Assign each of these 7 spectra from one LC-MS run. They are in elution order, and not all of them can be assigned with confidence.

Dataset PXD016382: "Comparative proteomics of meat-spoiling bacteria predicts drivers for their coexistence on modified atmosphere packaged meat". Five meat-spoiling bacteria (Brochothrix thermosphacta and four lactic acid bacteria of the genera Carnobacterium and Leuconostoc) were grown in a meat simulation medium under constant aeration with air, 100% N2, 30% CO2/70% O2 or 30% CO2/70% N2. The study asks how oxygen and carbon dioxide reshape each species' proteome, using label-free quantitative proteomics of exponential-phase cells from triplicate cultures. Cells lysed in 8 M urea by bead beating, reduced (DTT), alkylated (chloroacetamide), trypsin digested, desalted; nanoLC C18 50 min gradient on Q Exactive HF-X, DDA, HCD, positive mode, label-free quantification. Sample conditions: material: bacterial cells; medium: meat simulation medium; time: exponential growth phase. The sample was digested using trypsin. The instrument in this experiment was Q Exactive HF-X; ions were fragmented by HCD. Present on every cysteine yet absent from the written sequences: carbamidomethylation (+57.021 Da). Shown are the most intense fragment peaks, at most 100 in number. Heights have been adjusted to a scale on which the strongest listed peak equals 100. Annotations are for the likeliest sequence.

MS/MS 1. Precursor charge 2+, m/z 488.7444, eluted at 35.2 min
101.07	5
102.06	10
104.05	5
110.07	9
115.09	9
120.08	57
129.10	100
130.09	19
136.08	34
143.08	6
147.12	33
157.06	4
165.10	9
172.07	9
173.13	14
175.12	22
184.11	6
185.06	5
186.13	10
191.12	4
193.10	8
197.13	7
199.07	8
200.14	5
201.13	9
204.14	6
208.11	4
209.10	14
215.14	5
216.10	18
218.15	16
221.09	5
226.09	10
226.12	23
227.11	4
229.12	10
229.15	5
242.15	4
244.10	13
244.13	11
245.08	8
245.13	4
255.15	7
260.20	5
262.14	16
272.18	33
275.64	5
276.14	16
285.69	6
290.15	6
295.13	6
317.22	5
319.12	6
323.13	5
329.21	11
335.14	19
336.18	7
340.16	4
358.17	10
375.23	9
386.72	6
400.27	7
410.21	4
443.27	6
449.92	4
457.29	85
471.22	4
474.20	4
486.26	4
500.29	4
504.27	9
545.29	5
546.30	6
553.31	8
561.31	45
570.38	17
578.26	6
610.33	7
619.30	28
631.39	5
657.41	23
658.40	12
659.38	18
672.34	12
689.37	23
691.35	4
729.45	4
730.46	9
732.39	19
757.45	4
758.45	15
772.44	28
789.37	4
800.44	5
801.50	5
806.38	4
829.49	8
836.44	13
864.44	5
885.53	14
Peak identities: 147.12 (y1+), 262.14 (y2+), 375.23 (y3+), 504.27 (y4+), 619.30 (y5+), 732.39 (y6+), 244.10 (b2+), 129.10 (y1-H2O+), 130.09 (y1-NH3+), 244.13 (y2-H2O+), 486.26 (y4-H2O+), 226.09 (b2-H2O+), 340.16 (b3-NH3+), 216.10 (a2+), 102.06 (E immonium)
Peptide: NEIDELDK via the M+1 peak, probability 99%
Modifications: none | Elemental formula: C40H66N10O18 | Monoisotopic mass: 974.4557 Da | Precursor neutral mass: 975.474 Da (M+1 peak) | Order taken from the database: N1-E2

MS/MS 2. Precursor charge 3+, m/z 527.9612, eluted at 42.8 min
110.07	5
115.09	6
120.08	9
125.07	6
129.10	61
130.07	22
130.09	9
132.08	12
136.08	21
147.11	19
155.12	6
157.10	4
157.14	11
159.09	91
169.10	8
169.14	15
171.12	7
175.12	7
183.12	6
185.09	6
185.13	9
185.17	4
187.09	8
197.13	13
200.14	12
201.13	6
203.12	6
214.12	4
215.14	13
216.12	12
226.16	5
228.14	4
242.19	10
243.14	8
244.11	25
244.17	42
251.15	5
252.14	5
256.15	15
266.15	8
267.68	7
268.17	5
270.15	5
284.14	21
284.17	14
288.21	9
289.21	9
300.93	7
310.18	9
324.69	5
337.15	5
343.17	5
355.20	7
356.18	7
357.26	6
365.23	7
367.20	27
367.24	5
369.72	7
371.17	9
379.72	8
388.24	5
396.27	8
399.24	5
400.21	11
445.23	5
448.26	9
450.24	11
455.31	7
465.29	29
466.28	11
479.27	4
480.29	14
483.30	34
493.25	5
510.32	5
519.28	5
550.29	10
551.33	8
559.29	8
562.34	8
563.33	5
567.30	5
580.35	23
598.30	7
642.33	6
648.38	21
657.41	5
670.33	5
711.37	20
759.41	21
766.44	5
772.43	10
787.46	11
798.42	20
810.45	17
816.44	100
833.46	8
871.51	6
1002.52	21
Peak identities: 147.11 (y1+), 310.18 (y2+), 367.20 (y3+), 480.29 (y4+), 551.33 (y5+), 648.38 (y6+), 324.69 (y6++), 759.41 (y7+), 816.44 (y8+), 1002.52 (y9+), 550.29 (y10++), 200.14 (b2+), 396.27 (b4+), 483.30 (b5+), 580.35 (b6+), 766.44 (b7+), 129.10 (y1-H2O+), 130.09 (y1-NH3+), 400.21 (y8-NH3++), 493.25 (y9-NH3++), 183.12 (b2-NH3+), 465.29 (b5-H2O+), 562.34 (b6-H2O+), 455.31 (a5+), 157.10 (int SP-CO), 157.14 (int AL-CO), 169.10 (int AP), 169.14 (int PV-CO), 171.12 (int LG), 185.09 (int SP), 185.13 (int AL), 197.13 (int PV), 216.12 (int WG-CO), 244.11 (int WG), 256.15 (int PW-CO), 266.15 (int PVS-H2O), 268.17 (int APV), 284.14 (int PW), 284.17 (int PVS), 337.15 (int GQ[Ammonia-loss]PA), 355.20 (int APVS), 567.30 (int PVSPW), 136.08 (Y immonium), 159.09 (W immonium)
Peptide: KAPVSPWGQ[Ammonia-loss]PALGYK, probability 75%; or other, probability 25%
Precursor neutral mass: 1580.862 Da

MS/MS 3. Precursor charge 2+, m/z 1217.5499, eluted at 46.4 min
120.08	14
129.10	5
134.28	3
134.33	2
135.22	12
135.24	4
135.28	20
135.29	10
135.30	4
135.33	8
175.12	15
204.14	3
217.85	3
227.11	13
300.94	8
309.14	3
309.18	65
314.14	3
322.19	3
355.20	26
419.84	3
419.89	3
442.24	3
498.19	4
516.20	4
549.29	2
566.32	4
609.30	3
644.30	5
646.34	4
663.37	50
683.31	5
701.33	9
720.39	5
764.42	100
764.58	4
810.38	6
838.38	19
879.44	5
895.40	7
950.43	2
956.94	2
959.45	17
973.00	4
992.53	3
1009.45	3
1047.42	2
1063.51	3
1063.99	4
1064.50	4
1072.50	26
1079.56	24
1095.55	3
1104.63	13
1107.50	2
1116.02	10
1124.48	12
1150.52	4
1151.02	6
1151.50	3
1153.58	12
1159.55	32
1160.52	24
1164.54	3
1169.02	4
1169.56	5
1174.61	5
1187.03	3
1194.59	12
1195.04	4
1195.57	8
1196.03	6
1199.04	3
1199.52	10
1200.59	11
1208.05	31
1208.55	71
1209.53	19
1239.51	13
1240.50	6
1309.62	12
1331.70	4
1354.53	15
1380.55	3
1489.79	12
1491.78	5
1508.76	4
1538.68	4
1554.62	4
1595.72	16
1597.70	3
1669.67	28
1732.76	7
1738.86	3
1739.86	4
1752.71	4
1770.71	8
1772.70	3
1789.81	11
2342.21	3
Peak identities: 175.12 (y1+), 322.19 (y2+), 566.32 (y4+), 663.37 (y5+), 764.42 (y6+), 879.44 (y7+), 992.53 (y8+), 1079.56 (y9+), 1194.59 (y10+), 1309.62 (y11+), 1538.68 (y13+), 1595.72 (y14+), 1732.76 (y15+), 1789.81 (y16+), 959.45 (y17++), 1072.50 (y19++), 1116.02 (y20++), 1159.55 (y21++), 516.20 (b5+), 644.30 (b6+), 701.33 (b7+), 838.38 (b8+), 895.40 (b9+), 1009.45 (b10+), 1124.48 (b11+), 1239.51 (b12+), 1354.53 (b13+), 1669.67 (b16+), 1770.71 (b17+), 549.29 (y4-NH3+), 646.34 (y5-NH3+), 1063.99 (y19-NH3++), 1107.50 (y20-NH3++), 1150.52 (y21-H2O++), 1151.02 (y21-NH3++), 498.19 (b5-H2O+), 683.31 (b7-H2O+), 1752.71 (b17-H2O+), 810.38 (a8+), 1208.05 (precursor-H2O++), 1208.55 (precursor-NH3++), 227.11 (int PE), 314.14 (int SPE), 355.20 (int PEK), 120.08 (F immonium)
Peptide: DSSPEKGHGNDDDSLDTPPFFR via the M+1 peak, probability 99%
Modifications: none | Elemental formula: C103H149N29O40 | Monoisotopic mass: 2432.0517 Da | Precursor neutral mass: 2433.085 Da (M+1 peak) | Order taken from the database: P4-E5, P19-F20

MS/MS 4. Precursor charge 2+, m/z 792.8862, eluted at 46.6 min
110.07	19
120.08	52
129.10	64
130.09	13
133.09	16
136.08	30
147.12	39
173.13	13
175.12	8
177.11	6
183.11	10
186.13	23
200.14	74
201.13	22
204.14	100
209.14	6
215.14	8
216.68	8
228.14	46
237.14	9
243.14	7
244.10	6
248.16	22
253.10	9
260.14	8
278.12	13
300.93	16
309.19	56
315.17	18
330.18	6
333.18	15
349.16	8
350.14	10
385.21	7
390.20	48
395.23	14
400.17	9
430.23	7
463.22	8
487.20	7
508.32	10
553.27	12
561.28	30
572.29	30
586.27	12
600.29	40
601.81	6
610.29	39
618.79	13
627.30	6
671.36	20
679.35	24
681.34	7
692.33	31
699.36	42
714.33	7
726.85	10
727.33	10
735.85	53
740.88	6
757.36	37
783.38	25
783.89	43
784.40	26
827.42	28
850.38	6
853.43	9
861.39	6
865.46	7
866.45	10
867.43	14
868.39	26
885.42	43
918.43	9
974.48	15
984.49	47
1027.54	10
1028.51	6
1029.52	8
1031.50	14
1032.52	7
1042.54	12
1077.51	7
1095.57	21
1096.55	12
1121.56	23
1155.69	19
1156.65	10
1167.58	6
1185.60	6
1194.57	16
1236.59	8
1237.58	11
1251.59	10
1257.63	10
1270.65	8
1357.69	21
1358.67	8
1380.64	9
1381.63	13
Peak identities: 147.12 (y1+), 204.14 (y2+), 333.18 (y3+), 390.20 (y4+), 553.27 (y5+), 610.29 (y6+), 757.36 (y7+), 885.42 (y8+), 984.49 (y9+), 1121.56 (y10+), 561.28 (y10++), 1236.59 (y11+), 618.79 (y11++), 692.33 (y12++), 735.85 (y13++), 201.13 (b2+), 463.22 (b4+), 600.29 (b5+), 699.36 (b6+), 827.42 (b7+), 974.48 (b8+), 1031.50 (b9+), 1194.57 (b10+), 1251.59 (b11+), 1380.64 (b12+), 129.10 (y1-H2O+), 130.09 (y1-NH3+), 186.13 (y2-H2O+), 315.17 (y3-H2O+), 868.39 (y8-NH3+), 726.85 (y13-H2O++), 727.33 (y13-NH3++), 183.11 (b2-H2O+), 330.18 (b3-H2O+), 681.34 (b6-H2O+), 173.13 (a2+), 572.29 (a5+), 783.38 (precursor-H2O++), 200.14 (int VQ-CO), 209.14 (int HV-CO), 228.14 (int VQ), 237.14 (int HV), 244.10 (int GEG), 253.10 (int DH), 278.12 (int GYG), 350.14 (int SFD), 400.17 (int FDH), 487.20 (int SFDH), 110.07 (H immonium), 120.08 (F immonium), 136.08 (Y immonium), 783.89 (precursor-H2O++ M+1), 1237.58 (y11+ M+1), 1381.63 (b12+ M+1)
Peptide: ISFDHVQFGYGEGK via the M+1 peak, probability 99%
Modifications: none | Elemental formula: C73H102N18O22 | Monoisotopic mass: 1582.7416 Da | Precursor neutral mass: 1583.758 Da (M+1 peak) | Order taken from the database: none

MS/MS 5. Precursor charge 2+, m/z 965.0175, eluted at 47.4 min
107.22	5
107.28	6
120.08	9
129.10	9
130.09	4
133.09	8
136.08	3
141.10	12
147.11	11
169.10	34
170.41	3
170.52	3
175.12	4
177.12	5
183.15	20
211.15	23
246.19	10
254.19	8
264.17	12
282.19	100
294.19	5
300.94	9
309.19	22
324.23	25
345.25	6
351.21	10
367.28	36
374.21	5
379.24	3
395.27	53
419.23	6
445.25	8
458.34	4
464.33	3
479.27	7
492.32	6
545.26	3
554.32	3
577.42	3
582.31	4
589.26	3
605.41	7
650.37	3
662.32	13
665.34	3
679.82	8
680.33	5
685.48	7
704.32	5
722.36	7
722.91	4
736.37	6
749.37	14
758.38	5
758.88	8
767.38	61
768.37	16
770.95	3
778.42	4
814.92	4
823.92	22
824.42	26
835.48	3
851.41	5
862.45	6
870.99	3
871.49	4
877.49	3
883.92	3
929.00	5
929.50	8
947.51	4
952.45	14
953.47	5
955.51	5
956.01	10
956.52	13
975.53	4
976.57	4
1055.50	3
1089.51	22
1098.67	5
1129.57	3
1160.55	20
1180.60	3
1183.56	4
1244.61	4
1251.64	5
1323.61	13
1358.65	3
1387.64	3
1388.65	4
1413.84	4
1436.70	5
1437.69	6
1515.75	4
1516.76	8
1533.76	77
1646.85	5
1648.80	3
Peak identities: 147.11 (y1+), 294.19 (y2+), 351.21 (y3+), 479.27 (y4+), 722.36 (y6+), 851.41 (y7+), 952.45 (y8+), 1089.51 (y9+), 545.26 (y9++), 1160.55 (y10+), 1323.61 (y11+), 662.32 (y11++), 1436.70 (y12+), 1533.76 (y13+), 767.38 (y13++), 1646.85 (y14+), 823.92 (y14++), 929.00 (y16++), 169.10 (b2+), 282.19 (b3+), 395.27 (b4+), 492.32 (b5+), 605.41 (b6+), 976.57 (b9+), 129.10 (y1-H2O+), 130.09 (y1-NH3+), 1515.75 (y13-H2O+), 758.38 (y13-H2O++), 814.92 (y14-H2O++), 264.17 (b3-H2O+), 141.10 (a2+), 254.19 (a3+), 367.28 (a4+), 577.42 (a6+), 955.51 (precursor-H2O++), 183.15 (int PI-CO), 211.15 (int PI), 324.23 (int PIL), 374.21 (int PIY), 445.25 (int PIYA), 582.31 (int PIYAH), 120.08 (F immonium), 136.08 (Y immonium), 758.88 (y13-H2O++ M+1), 824.42 (y14++ M+1), 929.50 (y16++ M+1), 956.01 (precursor-H2O++ M+1), 956.52 (precursor-H2O++ M+2), 1516.76 (y13-H2O+ M+1)
Peptide: APILPIYAHTENEQGFK via the M+1 peak, probability 99%
Modifications: none | Elemental formula: C89H134N22O26 | Monoisotopic mass: 1926.9840 Da | Precursor neutral mass: 1928.020 Da (M+1 peak) | Order taken from the database: N12-E13

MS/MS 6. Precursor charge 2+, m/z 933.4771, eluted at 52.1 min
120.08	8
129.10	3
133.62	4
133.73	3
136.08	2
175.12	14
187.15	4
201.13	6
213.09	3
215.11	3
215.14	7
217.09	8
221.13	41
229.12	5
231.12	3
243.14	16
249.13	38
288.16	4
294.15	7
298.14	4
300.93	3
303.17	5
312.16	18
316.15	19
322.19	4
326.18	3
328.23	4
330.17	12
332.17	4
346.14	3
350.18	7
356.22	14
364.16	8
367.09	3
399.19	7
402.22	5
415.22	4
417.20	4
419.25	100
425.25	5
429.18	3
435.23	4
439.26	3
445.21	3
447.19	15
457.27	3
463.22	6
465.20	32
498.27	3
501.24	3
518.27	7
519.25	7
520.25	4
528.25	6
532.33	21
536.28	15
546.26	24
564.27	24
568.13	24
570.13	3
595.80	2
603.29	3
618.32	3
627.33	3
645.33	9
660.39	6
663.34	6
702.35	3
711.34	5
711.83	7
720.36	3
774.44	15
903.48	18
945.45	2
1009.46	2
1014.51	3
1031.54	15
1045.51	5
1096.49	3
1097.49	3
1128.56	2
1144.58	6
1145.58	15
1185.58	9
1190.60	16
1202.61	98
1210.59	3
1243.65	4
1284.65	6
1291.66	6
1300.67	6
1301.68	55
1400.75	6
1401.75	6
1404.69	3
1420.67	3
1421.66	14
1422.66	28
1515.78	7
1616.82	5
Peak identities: 175.12 (y1+), 322.19 (y2+), 419.25 (y3+), 532.33 (y4+), 660.39 (y5+), 774.44 (y6+), 903.48 (y7+), 1031.54 (y8+), 1145.58 (y9+), 1202.61 (y10+), 1301.68 (y11+), 1400.75 (y12+), 1515.78 (y13+), 1616.82 (y14+), 249.13 (b2+), 350.18 (b3+), 465.20 (b4+), 564.27 (b5+), 663.34 (b6+), 402.22 (y3-NH3+), 1014.51 (y8-NH3+), 1128.56 (y9-NH3+), 1185.58 (y10-NH3+), 1284.65 (y11-NH3+), 231.12 (b2-H2O+), 447.19 (b4-H2O+), 546.26 (b5-H2O+), 645.33 (b6-H2O+), 702.35 (b7-H2O+), 945.45 (b9-NH3+), 221.13 (a2+), 536.28 (a5+), 215.11 (int DV), 217.09 (int TD), 298.14 (int TDV-H2O), 316.15 (int TDV), 346.14 (int FTD-H2O), 364.16 (int FTD), 429.18 (int GNQE), 463.22 (int FTDV), 120.08 (F immonium), 1401.75 (y12+ M+1)
Peptide: TFTDVVGNQENQLPFR via the M+1 peak, probability 99%
Modifications: none | Elemental formula: C82H125N23O27 | Monoisotopic mass: 1863.9115 Da | Precursor neutral mass: 1864.940 Da (M+1 peak) | Order taken from the database: T1-F2

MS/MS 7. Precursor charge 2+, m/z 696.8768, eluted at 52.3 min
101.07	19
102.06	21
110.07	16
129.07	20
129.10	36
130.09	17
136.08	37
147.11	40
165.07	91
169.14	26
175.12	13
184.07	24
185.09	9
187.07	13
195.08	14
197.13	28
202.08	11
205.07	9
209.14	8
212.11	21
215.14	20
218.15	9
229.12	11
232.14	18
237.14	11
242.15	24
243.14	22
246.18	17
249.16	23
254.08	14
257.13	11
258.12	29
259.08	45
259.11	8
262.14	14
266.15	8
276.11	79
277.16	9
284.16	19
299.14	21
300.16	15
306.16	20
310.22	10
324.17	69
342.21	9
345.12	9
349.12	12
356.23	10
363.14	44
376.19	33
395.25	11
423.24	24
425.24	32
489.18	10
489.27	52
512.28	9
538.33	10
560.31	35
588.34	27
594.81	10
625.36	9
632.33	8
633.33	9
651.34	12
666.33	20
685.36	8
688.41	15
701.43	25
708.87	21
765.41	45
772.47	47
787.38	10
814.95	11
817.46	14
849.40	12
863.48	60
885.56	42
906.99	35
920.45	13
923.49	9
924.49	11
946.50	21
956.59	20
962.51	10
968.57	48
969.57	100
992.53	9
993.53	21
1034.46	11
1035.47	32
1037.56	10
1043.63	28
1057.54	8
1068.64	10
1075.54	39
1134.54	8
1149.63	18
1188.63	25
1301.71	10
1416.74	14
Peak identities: 147.11 (y1+), 262.14 (y2+), 376.19 (y3+), 489.27 (y4+), 588.34 (y5+), 701.43 (y6+), 772.47 (y7+), 885.56 (y8+), 956.59 (y9+), 1043.63 (y10+), 202.08 (b3+), 349.12 (b4+), 129.10 (y1-H2O+), 130.09 (y1-NH3+), 184.07 (b3-H2O+), 489.18 (b6-H2O+)
Peptide: GSGM[Oxidation]SALALVLNDK via the M+1 peak, probability 99%
Modifications: oxidation on M4 | Elemental formula: C58H102N16O21S | Monoisotopic mass: 1390.7126 Da | Precursor neutral mass: 1391.739 Da (M+1 peak) | Order taken from the database: G1-G3